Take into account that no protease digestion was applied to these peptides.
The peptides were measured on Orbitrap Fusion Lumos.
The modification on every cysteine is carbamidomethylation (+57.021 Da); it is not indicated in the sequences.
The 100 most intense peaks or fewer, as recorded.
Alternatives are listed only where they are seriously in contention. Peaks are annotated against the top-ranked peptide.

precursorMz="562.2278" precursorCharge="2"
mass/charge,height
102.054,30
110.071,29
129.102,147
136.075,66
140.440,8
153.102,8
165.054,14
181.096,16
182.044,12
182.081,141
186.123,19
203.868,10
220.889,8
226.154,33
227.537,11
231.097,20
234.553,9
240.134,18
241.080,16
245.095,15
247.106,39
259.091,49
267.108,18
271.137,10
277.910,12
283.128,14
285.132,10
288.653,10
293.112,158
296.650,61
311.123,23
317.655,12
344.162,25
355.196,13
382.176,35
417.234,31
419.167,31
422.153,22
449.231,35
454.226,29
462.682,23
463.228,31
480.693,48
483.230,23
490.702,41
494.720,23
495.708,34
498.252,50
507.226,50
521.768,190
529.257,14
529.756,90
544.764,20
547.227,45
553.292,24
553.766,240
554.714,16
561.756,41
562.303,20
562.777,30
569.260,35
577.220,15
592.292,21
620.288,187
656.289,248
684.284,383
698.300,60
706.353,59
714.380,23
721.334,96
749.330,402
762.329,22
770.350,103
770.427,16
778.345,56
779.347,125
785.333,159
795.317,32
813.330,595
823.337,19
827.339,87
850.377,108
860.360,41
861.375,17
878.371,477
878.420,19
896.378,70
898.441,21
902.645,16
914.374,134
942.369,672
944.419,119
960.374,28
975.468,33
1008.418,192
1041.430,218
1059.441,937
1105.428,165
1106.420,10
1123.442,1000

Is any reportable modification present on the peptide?
Yes, it bears oxidation on M2.

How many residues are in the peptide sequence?
It has 8 residues.

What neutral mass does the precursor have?
1122.441 Da, obtained as 2 × (m/z − 1.00728).

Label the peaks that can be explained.
182.081: y1
311.123: y2
577.220: y4
861.375: y6
1008.418: y7
419.167: b3
547.227: b4
684.284: b5
813.330: b6
942.369: b7
293.112: y2-H2O
422.153: y3-H2O
944.419: y7-CH4SO
495.708: y7-H2O 2+
483.230: b4-CH4SO
620.288: b5-CH4SO
749.330: b6-CH4SO
795.317: b6-H2O
878.371: b7-CH4SO
462.682: b7-H2O 2+
656.289: a5
785.333: a6
914.374: a7
1123.442: precursor
569.260: internal-M(+15.99)RQH
102.054: immonium E
110.071: immonium H
136.075: immonium Y

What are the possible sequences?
{"DM(+15.99)RQHEEY": "99%"}

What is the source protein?
WD repeat-containing protein 55 (WDR55, Q9H6Y2, Homo sapiens), residues 163 to 170.

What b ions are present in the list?
b3, b4, b5, b6 and b7.